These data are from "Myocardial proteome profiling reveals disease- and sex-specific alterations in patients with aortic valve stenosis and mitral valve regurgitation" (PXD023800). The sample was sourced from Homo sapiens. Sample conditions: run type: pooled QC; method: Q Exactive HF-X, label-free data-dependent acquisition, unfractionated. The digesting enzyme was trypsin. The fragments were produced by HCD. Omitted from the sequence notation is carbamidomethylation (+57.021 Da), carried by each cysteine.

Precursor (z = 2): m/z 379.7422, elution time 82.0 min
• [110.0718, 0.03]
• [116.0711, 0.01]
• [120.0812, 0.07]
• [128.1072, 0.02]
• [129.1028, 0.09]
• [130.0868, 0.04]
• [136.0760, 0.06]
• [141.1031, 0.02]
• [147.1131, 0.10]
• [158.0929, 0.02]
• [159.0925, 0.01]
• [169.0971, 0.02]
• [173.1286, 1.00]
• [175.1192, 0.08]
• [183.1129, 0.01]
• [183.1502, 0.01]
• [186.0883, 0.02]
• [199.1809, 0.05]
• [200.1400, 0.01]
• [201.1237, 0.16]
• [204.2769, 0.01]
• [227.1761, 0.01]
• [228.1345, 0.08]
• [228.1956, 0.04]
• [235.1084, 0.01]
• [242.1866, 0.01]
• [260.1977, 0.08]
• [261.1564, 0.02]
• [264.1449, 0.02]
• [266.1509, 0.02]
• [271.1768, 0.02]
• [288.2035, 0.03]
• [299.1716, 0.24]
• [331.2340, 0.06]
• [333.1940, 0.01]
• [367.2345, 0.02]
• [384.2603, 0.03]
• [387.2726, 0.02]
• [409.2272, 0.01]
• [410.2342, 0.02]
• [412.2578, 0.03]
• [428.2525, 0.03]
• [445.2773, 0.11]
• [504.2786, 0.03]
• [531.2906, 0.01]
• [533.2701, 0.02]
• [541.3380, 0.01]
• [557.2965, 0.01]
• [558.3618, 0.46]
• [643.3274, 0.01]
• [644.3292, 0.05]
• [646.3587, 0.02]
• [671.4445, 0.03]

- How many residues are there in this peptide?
  Number of residues: 7.

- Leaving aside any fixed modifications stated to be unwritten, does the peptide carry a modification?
  The answer is no.

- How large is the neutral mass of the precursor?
  757.470 Da, obtained as 2 × (m/z − 1.00728).

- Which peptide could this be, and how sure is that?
  SLLNALK
Certainty: near certain

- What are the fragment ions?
  129.10: y1-H2O, 130.09: y1-NH3, 147.11: y1, 158.09: int. NA-CO, 173.13: a2, 183.11: b2-H2O, 186.09: int. NA, 199.18: int. LL-CO, 200.14: int. LN-CO, 201.12: b2, 227.18: int. LL, 228.13: int. LN, 242.19: y2-H2O, 260.20: y2, 299.17: int. LNA, 331.23: y3, 412.26: int. LLNA, 428.25: b4, 445.28: y4, 541.34: y5-NH3, 558.36: y5, 671.44: y6

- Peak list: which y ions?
  y1, y2, y3, y4, y5 and y6.

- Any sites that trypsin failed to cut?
  None present.

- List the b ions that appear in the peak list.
  b2 and b4.